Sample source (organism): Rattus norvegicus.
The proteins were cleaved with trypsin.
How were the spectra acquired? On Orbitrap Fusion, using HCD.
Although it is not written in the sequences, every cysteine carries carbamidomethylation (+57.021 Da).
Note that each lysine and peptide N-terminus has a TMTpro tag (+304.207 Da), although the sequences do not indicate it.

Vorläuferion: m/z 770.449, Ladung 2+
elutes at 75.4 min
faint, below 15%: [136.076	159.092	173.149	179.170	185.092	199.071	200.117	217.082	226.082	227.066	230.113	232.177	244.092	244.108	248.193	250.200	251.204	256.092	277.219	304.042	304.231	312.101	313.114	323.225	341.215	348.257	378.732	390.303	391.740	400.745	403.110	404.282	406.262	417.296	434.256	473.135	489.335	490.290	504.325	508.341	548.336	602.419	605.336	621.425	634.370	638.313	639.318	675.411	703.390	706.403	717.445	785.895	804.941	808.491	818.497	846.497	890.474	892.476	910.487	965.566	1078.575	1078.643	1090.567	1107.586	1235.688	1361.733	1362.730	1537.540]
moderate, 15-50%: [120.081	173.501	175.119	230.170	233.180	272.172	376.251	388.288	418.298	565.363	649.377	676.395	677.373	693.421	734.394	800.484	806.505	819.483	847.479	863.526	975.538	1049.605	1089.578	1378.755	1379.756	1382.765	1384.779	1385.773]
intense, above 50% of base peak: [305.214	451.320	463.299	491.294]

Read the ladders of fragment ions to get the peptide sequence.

Precursor at m/z 770.449 and 2+, hence neutral mass 1538.883 Da.

y ions read from the C-terminal end; the starting point is water plus a proton (19.018):
y1 451.320: +432.302 = K(+304.21)
y2 565.363: +114.043 = N
y3 693.421: +128.058 = Q
y4 806.505: +113.084 = L/I
y5 863.526: +57.021 = G
y6 1049.605: +186.079 = W
Last y ion to MH+: 490.29 = W with the terminal +304.21

b series, N-terminal residue first, counted from a proton (1.007):
b1 491.294: +490.287 = W with the terminal +304.21
b2 677.373: +186.079 = W
b3 734.394: +57.021 = G
b4 847.479: +113.085 = L/I
b5 975.538: +128.059 = Q
b6 1089.578: +114.040 = N
From the final b ion to the whole peptide (MH+ minus water): 432.30 = K(+304.21)

Spectrum assigned to WWGLQNK (calc. 1538.885 Da). Caveat: nothing in these steps tells L from I.

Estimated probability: 0.99
Peak assignments:
mz,ion
159.092,imm W
305.214,cleaved tag
451.320,y1
463.299,a1
491.294,b1
548.336,y2-NH3
565.363,y2
649.377,a2
675.411,y3-H2O
676.395,y3-NH3
677.373,b2
693.421,y3
706.403,a3
734.394,b3
806.505,y4
819.483,a4
846.497,y5-NH3
847.479,b4
863.526,y5
975.538,b5
1049.605,y6
1089.578,b6